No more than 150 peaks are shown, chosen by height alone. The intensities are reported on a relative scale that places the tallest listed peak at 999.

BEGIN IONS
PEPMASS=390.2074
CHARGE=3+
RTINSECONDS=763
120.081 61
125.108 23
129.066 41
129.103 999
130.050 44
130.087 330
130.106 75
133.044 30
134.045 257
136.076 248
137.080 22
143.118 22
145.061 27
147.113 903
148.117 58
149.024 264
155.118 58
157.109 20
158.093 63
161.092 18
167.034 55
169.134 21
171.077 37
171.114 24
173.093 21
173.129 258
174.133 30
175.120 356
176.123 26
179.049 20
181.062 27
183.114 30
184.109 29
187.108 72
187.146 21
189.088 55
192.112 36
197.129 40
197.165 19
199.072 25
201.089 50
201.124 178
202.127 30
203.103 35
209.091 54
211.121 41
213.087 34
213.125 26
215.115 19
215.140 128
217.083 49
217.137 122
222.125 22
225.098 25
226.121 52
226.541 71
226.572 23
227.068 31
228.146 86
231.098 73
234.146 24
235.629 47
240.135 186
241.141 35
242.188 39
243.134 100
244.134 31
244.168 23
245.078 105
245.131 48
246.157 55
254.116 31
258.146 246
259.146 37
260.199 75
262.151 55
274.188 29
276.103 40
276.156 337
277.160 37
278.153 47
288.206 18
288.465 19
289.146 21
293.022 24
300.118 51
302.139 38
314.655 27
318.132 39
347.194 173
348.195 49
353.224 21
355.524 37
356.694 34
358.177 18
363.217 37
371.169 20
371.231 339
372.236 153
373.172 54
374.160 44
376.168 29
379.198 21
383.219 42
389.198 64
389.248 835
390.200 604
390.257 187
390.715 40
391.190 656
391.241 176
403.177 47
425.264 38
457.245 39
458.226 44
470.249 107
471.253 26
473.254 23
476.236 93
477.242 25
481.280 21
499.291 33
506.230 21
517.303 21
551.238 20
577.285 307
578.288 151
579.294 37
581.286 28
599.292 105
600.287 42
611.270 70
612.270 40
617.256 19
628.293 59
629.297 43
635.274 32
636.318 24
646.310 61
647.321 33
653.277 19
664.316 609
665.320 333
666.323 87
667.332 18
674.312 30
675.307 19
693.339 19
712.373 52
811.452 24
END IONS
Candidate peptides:
1. NKDVIESHAR - 90%
Mods: none
Error: +0.6 ppm
Bond coverage: 7 of 9
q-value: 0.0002
Stretches of unproven order: N1-D3
Labelled peaks: y1 175.120; y2 246.157; y3 383.219; y3^2 192.112; y4 470.249; y4^2 235.629; y5 599.292; y6 712.373; y6^2 356.694; y7 811.452; b3 358.177; b4 457.245; y1-H2O 157.109; y1-NH3 158.093; y2-H2O 228.146; y5-H2O 581.286; b2-NH3 226.121; b3-NH3^2 171.077; y1 iso1 176.123; y4 iso1 471.253

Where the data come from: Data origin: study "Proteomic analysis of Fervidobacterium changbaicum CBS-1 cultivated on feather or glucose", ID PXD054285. Sample species: Fervidobacterium changbaicum. The sample: strain: CBS-1; genome: CP026721. Proteins were proteolysed with trypsin. Measured on Orbitrap Exploris 480.